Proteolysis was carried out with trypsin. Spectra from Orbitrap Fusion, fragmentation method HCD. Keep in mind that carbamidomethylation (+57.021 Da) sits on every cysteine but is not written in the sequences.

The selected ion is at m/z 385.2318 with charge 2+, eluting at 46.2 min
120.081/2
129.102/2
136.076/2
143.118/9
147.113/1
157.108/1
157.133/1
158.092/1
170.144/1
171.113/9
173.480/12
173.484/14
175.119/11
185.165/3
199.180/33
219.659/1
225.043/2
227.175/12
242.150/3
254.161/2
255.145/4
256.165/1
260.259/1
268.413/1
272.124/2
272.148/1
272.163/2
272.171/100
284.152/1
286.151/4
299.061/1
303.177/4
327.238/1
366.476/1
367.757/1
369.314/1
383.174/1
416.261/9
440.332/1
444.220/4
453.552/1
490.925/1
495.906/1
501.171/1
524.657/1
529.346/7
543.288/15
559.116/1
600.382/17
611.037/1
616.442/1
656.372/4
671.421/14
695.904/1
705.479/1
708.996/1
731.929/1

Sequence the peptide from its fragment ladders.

Since the precursor at m/z 385.2318 has charge 2+, its neutral mass is 768.449 Da.

From the C-terminus, the y series, with water plus one proton (19.018) as its origin:
y1 175.119: +156.101 = R
y2 272.171: +97.052 = P
y4 444.220: +172.049 = possibly D + G (order not shown)
y5 543.288: +99.068 = V
y6 656.372: +113.084 = L/I
Beyond the last y ion, up to the whole peptide (MH+): 113.08 = L/I

From these steps alone: LLV[gap 172.049]PR. L = Leu or Ile.

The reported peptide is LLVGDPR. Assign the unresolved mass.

172.049 Da is GD, whose residues add up to 172.048.
Its calculated mass is 768.449 Da, and the precursor gives 768.449.

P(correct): 98%
Peak identities: 272.171 y2, 199.180 a2, 543.288 y5, 227.175 b2, 175.119 y1, 255.145 y2-17, 444.220 y4, 656.372 y6, 272.124 VGD internal, 254.161 y2-18, 157.108 y1-18, 272.148 y5^2, 158.092 y1-17